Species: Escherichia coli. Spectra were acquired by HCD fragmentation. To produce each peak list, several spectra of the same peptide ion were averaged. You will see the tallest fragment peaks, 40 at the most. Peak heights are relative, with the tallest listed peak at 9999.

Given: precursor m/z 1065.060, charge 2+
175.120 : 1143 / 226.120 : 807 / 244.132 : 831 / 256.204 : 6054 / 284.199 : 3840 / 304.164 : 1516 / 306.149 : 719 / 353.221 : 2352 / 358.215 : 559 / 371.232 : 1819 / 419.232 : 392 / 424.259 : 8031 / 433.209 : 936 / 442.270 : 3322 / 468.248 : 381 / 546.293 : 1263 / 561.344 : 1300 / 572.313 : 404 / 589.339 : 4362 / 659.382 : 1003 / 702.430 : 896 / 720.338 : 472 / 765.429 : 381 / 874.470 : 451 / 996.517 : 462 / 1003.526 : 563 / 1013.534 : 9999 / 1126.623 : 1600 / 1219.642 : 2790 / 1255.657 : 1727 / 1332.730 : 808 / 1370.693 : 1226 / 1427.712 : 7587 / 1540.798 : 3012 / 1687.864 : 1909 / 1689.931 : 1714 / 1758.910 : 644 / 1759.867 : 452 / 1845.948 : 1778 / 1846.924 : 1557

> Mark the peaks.
y(1) +R 175.120, y(2) +E 304.164, y(3) +E 433.209, y(4) +L 546.293, y(5) +I 659.382, y(8) +PQE 1013.534, y(9) +I 1126.623, y(10) +E 1255.657, y(11) +D 1370.693, y(12) +G 1427.712, y(13) +I 1540.798, y(14) +F 1687.864, y(15) +A 1758.910, y(16) +S 1845.948, b(2) +[Carbamidomethyl]-IL 284.199, b(3) +S 371.232, b(4) +A 442.270, b(5) +F 589.339, b(6) +I 702.430, b(8) +GD 874.470, b(9) +E 1003.526, y(8)-NH3 996.517, b(3)-H2O 353.221, b(4)-H2O 424.259, a(2) 256.204, a(5) 561.344, internal PQ 226.120, internal SAF 306.149, internal LSAF 419.232, internal EIPQ 468.248, y(16)+i 1846.924

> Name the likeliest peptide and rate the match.
[Carbamidomethyl]-ILSAFIGDEIPQEILEER [very high]

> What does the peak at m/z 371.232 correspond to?
The m/z 371.232 peak is b(3), meaning the first 3 residues (ILS), charge 1+.